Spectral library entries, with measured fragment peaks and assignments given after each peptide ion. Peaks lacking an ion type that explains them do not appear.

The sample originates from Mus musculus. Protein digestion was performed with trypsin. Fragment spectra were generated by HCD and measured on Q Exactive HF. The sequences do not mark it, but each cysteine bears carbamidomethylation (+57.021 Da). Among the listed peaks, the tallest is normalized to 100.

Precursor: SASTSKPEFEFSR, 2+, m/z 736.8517
  131.081/13 [a2]
  159.076/18 [b2]
  175.119/11 [y1]
  228.097/10 [b3-18]
  246.108/6 [b3]
  329.145/10 [b4-18]
  409.220/7 [y3]
  416.177/7 [b5-18]
  456.219/3 [y7^2]
  520.256/4 [y8^2]
  685.334/9 [y5]
  814.376/5 [y6]
  894.411/2 [y7-17]
  911.422/100 [y7]
  1039.519/10 [y8]
  1126.548/10 [y9]
  1227.613/4 [y10]
  1314.637/3 [y11]
How sure: 99%

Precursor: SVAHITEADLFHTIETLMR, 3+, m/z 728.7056
  120.081/85 [Imm-F]
  158.092/5 [y1-17]
  159.113/57 [a2]
  175.118/35 [y1]
  181.108/24 [internal AH-28]
  187.107/35 [b2]
  187.145/4 [internal IT-28]
  197.129/4 [internal IT-18]
  201.123/5 [internal DL-28]
  203.102/10 [internal TE-28]
  209.103/55 [internal AH]
  215.139/11 [internal IT]
  223.155/34 [internal HI-28]
  229.117/8 [internal DL]
  231.097/12 [internal TE]
  239.114/13 [internal HT]
  251.150/27 [internal HI]
  285.134/11 [internal FH]
  289.132/4 [y2-17]
  306.158/9 [y2]
  322.185/17 [internal AHI]
  367.206/36 [a4]
  395.203/71 [b4]
  417.161/12 [internal TEAD]
  480.293/11 [a5]
  491.759/25 [y8-18^2]
  500.765/28 [y8^2]
  508.286/27 [b5]
  520.290/24 [y4]
  649.333/30 [y5]
  723.872/6 [y12^2]
  762.416/48 [y6]
  829.908/6 [y14-18^2]
  838.916/15 [y14^2]
  845.451/5 [y7-18]
  863.463/100 [y7]
  886.451/4 [y15-18^2]
  895.465/13 [y15^2]
  924.436/36 [b9]
  982.508/16 [y8-18]
  1000.521/64 [y8]
  1037.527/17 [b10]
  1147.596/29 [y9]
  1184.594/10 [b11]
  1375.711/5 [y11]
  1676.829/9 [y14]
How sure: 99%

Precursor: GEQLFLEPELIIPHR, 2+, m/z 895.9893
  120.081/25 [Imm-F]
  159.076/12 [a2]
  175.119/20 [y1]
  187.071/25 [b2]
  214.155/4 [internal QL-28]
  215.138/3 [internal LE-28]
  233.164/7 [internal LF-28]
  235.117/4 [internal PH]
  242.149/8 [internal QL]
  243.133/8 [internal LE]
  258.107/3 [internal EQ]
  261.157/14 [internal LF]
  297.120/3 [b3-18]
  315.129/50 [b3]
  374.239/3 [internal LFL]
  389.218/4 [internal QLF]
  390.201/3 [internal FLE]
  392.202/9 [y3-17]
  400.216/4 [a4]
  409.229/52 [y3]
  428.213/17 [b4]
  453.270/6 [internal PELI]
  522.315/11 [y4]
  547.285/2 [a5]
  575.281/8 [b5]
  635.400/3 [y5]
  748.479/10 [y6]
  974.574/100 [y8]
  1103.616/37 [y9]
  1216.697/40 [y10]
  1363.769/29 [y11]
How sure: 99%

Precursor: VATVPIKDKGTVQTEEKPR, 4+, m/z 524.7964
  143.118/74 [a2]
  171.112/54 [b2]
  173.128/100 [internal TV-28]
  175.119/91 [y1]
  183.112/10 [internal TV-18]
  183.148/88 [internal PI-28]
  201.123/10 [internal TV]
  211.144/17 [internal PI]
  226.154/10 [internal KP]
  244.129/9 [internal KD]
  254.149/42 [b3-18]
  255.145/10 [y2-17]
  272.167/38 [y2]
  400.265/10 [y3]
  529.307/19 [y4]
  575.988/48 [y15^3]
  658.344/14 [y5]
  758.402/16 [y13^2]
  759.399/62 [y6]
  814.953/13 [y14^2]
  863.472/31 [y15^2]
  863.973/37 [y15^2+i]
  887.449/34 [y7]
  1144.592/14 [y10]
How sure: 99%